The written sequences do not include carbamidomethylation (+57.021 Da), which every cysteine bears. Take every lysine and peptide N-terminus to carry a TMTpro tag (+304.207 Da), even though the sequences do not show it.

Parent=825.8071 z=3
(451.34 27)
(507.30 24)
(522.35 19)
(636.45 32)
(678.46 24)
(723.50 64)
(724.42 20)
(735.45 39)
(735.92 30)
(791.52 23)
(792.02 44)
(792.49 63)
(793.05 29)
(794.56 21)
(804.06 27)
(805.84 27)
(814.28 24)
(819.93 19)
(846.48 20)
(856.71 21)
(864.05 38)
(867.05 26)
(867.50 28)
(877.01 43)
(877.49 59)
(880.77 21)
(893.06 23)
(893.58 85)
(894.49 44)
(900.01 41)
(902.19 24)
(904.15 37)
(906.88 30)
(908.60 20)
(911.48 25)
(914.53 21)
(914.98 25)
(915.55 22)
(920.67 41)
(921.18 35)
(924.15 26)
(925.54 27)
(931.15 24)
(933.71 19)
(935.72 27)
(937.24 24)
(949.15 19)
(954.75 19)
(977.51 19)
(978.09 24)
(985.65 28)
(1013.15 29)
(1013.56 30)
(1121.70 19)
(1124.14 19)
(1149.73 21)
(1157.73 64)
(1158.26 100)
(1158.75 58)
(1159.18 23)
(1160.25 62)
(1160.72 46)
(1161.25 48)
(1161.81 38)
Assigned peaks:
y1: 451.34
b2: 507.30
y2: 522.35
y3 or b3: 636.45
b6^2+: 678.46
y4: 723.50
y4 isotope: 724.42
b7^2+: 735.45
b8^2+: 792.02
b10^2+: 877.01
y6: 893.58
y6 isotope: 894.49
y11^2+ or b11^2+: 920.67
b12^2+: 977.51
b13^2+: 1013.15
Proposed peptide: SDEKTWNLGLSNAK [99%]
Calculated mass: 2474.3951 Da | Neutral mass: 2474.399 Da | Order not shown by the fragments: S1-D2, E3-W6, G9-L10, S11-N12

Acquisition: Species: Macaca mulatta. Proteins were digested with trypsin. The mass spectrometer used for acquisition was Orbitrap Fusion. Fragment m/z values are accurate only to about 0.5.